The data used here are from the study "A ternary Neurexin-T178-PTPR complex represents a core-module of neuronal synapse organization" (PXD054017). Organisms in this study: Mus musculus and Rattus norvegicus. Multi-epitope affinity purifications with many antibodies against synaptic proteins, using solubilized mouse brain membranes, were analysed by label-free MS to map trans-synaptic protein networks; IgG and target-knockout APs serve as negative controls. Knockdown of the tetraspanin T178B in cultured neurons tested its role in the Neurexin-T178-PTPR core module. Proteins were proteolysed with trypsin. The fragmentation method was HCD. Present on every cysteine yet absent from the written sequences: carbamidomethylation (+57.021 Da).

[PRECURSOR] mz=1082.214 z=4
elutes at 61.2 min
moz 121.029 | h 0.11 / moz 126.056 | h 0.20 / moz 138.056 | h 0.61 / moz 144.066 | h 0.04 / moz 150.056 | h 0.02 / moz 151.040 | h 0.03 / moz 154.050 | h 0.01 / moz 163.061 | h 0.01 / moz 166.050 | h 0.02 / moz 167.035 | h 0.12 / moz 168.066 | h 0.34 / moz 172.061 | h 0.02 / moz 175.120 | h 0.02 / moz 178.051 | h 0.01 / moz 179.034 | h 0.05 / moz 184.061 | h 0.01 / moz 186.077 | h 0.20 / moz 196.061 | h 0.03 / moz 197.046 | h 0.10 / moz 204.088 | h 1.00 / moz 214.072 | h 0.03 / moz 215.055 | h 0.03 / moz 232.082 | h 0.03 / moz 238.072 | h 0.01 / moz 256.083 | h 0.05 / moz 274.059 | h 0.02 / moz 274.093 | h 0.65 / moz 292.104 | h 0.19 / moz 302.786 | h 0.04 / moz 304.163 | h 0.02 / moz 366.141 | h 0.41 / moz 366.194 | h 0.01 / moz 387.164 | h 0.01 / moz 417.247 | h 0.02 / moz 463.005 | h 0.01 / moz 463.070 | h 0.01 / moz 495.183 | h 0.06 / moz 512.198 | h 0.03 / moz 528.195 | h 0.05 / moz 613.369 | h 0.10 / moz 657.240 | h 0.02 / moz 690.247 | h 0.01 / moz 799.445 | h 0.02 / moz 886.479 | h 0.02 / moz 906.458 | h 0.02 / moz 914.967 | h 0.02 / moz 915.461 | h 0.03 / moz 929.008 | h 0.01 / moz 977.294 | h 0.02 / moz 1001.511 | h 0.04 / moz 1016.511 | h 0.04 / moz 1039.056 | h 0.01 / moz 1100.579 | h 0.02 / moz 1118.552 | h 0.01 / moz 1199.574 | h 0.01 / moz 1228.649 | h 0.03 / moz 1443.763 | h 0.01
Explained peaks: 175.120 y(1), 304.163 y(2), 417.247 y(3), 613.369 y(5), 799.445 y(6), 886.479 y(7), 1001.511 y(8), 1100.579 y(9), 1228.649 y(10), 387.164 b(5), 138.056 HexNAc fragment oxonium, 144.066 HexNAc fragment oxonium, 168.066 HexNAc-2H2O oxonium, 186.077 HexNAc-H2O oxonium, 204.088 HexNAc oxonium, 366.141 HexHexNAc oxonium, 512.198 HexHexNAcFuc oxonium, 528.195 Hex2HexNAc oxonium, 914.967 Y0^2, 1016.511 Y1^2, 915.461 Y0^2 iso1
Shortlist:
1) SGGNATLQVDSWPVIER plus an N-glycan near 2497 Da; its composition is open (fairly high, 90%)
Observed mass: 4324.827 Da